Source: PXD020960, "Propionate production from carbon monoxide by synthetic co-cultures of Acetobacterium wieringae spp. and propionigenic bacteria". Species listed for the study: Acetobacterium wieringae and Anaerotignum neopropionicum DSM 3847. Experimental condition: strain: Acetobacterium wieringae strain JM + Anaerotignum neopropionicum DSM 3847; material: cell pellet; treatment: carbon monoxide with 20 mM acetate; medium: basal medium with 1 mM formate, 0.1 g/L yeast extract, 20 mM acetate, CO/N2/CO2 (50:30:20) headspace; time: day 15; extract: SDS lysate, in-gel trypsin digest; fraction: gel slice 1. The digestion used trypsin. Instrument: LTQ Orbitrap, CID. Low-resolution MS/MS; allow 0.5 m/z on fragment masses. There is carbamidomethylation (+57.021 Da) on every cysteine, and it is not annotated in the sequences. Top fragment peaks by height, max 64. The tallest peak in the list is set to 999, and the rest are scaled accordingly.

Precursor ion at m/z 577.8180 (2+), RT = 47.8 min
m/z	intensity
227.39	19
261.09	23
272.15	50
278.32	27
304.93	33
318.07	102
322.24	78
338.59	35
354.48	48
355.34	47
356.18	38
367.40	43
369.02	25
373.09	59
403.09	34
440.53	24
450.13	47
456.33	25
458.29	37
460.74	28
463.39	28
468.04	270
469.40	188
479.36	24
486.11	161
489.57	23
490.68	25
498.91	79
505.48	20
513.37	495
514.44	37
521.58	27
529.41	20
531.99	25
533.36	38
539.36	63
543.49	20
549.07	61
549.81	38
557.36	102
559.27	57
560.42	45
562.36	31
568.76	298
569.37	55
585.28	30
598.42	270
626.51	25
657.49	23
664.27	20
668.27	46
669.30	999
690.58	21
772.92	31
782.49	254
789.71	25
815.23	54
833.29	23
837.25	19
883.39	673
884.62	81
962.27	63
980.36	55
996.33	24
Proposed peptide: TGITIAEFFR - near certain
Mods: none
Formula: C54H83N13O15
Calculated mass: 1153.6132 Da
Error: +7.2 ppm
Explained intensity: 57%
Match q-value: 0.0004
Precursor neutral mass: 1153.621 Da
Peak identities:
272.15  b_3
322.24  y_2
373.09  b_4
469.40  y_3
486.11  b_5
539.36  b_6-H2O
557.36  b_6
568.76  parent-H2O++
598.42  y_4
668.27  b_7-H2O
669.30  y_5
782.49  y_6
833.29  b_8
883.39  y_7
980.36  b_9